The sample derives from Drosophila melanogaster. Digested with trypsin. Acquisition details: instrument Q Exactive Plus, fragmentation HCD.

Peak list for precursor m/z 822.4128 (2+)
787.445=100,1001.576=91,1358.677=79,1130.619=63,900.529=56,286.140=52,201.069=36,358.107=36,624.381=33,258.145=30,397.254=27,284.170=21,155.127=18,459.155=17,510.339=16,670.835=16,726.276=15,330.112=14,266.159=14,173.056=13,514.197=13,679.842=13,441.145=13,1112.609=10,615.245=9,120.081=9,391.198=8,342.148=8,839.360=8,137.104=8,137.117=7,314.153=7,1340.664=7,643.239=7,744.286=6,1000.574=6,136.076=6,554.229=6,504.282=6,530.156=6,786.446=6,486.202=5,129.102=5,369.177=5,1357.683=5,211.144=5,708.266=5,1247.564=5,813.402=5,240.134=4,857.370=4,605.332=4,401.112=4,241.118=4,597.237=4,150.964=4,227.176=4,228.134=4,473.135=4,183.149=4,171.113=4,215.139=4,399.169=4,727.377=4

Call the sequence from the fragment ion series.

Neutral mass 1642.811 Da (precursor m/z 822.4128, 2+).

y series, read from the C-terminus, starting from water plus a proton (19.018):
y1 155.127: +136.109 = K(+8.01)
y2 284.170: +129.043 = E
y3 397.254: +113.084 = L/I
y4 510.339: +113.085 = L/I
y5 624.381: +114.042 = N
y6 787.445: +163.064 = Y
y7 900.529: +113.084 = L/I
y8 1001.576: +101.047 = T
y9 1130.619: +129.043 = E
y10 1358.677: +228.058 = C(+125.05)
Difference between MH+ and the last y ion: 285.14 = maybe E + R, or V + W; order not shown

b ions: N-terminus first, starting mass one proton (1.007):
b2 173.056: +172.049 = maybe D + G; order not shown
b3 286.140: +113.084 = L/I
b4 514.197: +228.057 = C(+125.05)
b5 643.239: +129.042 = E
b6 744.286: +101.047 = T
b7 857.370: +113.084 = L/I
b(n) 1247.564: +390.194 = a gap, left open
Gap between the last b ion and the whole peptide (MH+, less water): 378.24 = a gap, left open

Reading, N- to C-terminus: [gap 172.049]LC(+125.05)ETLYNLLEK(+8.01) (unresolved stretches are given as masses). L = Leu or Ile.

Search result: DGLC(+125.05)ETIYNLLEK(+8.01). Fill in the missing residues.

172.049: DG, 172.048 by calculation
The peptide's calculated mass is 1642.800 Da.

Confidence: 99%
Identified fragments: 155.127 = y1 +K(+8.01) | 284.170 = y2 +E | 397.254 = y3 +L | 510.339 = y4 +L | 624.381 = y5 +N | 787.445 = y6 +Y | 900.529 = y7 +I | 1001.576 = y8 +T | 1130.619 = y9 +E | 1358.677 = y10 +C(+125.05) | 679.842 = y10++ | 173.056 = b2 +DG | 286.140 = b3 +L | 514.197 = b4 +C(+125.05) | 643.239 = b5 +E | 744.286 = b6 +T | 857.370 = b7 +I | 1247.564 = b10 +YNL | 137.117 = y1-H2O | 266.159 = y2-H2O | 1112.609 = y9-H2O | 1340.664 = y10-H2O | 670.835 = y10-H2O++ | 727.377 = y11-H2O++ | 726.276 = b6-H2O | 839.360 = b7-H2O | 258.145 = a3 | 486.202 = a4 | 615.245 = a5 | 813.402 = precursor-H2O++ | 171.113 = internal-GL | 215.139 = internal-TI | 227.176 = internal-LL | 228.134 = internal-NL | 314.153 = internal-LC(+125.05)-CO | 330.112 = internal-C(+125.05)E-CO | 342.148 = internal-LC(+125.05) | 358.107 = internal-C(+125.05)E | 391.198 = internal-IYN | 399.169 = internal-GLC(+125.05) | 441.145 = internal-C(+125.05)ET-H2O | 459.155 = internal-C(+125.05)ET | 504.282 = internal-IYNL | 136.076 = Imm-Y